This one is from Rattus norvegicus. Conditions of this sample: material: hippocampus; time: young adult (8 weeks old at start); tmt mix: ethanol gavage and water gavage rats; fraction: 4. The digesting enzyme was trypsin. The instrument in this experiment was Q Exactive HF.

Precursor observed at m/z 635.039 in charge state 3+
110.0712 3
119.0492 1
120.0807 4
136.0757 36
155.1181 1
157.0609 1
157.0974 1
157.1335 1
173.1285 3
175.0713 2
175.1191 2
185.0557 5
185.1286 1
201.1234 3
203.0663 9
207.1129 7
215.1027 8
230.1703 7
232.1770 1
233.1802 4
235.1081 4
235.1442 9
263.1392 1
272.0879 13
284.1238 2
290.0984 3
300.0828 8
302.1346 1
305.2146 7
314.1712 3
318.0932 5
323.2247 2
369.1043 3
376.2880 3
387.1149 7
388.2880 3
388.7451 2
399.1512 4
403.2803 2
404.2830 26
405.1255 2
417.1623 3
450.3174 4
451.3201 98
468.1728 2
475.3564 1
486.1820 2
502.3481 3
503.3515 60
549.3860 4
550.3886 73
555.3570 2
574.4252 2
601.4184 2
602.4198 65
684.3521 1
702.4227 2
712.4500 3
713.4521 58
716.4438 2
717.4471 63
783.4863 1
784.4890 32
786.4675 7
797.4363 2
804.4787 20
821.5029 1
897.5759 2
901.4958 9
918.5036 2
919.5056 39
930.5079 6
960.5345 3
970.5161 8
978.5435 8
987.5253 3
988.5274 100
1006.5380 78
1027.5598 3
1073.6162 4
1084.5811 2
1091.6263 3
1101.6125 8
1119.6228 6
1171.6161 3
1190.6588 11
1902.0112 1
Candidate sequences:
- (+304.21)-VVVDSDSLAYVK(+304.21) 99%
PTMs: a TMTpro tag on the N-terminus and a TMTpro tag on K12; Formula: C74[13C]14H145N15[15N]4O26; Monoisotopic mass: 1902.0959 Da; Intensity explained: 89%; Backbone bonds with an ion: 11 of 11; Observed mass: 1902.095 Da
Peak labels: {"b7-H2O": 988.5274, "y1": 451.3201, "b7": 1006.5380, "y2": 550.3886, "b3": 602.4198, "b4": 717.4471, "b2": 503.3515, "y3": 713.4521, "b6": 919.5056, "Imm-Y": 136.0757, "y4": 784.4890, "b1": 404.2830, "b5": 804.4787, "internal SDS-H2O": 272.0879, "b9": 1190.6588, "b6-H2O": 901.4958, "internal DS": 203.0663, "internal YV-CO": 235.1442, "internal VD": 215.1027, "a7": 978.5435, "internal DSD-H2O": 300.0828, "b8-H2O": 1101.6125, "internal AY-CO": 207.1129, "b5-H2O": 786.4675, "intact tag": 305.2146, "b8": 1119.6228, "internal DSD": 318.0932, "internal DS-H2O": 185.0557, "internal AY": 235.1081, "a1": 376.2880, "internal SL": 201.1234, "internal SDS": 290.0984, "internal VDSD": 417.1623, "internal VVD": 314.1712, "internal SL-CO": 173.1285, "a8": 1091.6263, "internal DS-CO": 175.0713, "internal DSDS": 405.1255, "internal VDS-H2O": 284.1238, "y5": 897.5759, "a3": 574.4252, "internal YV": 263.1392, "internal LA-CO": 157.1335, "internal LA": 185.1286, "a2": 475.3564, "internal VDS": 302.1346}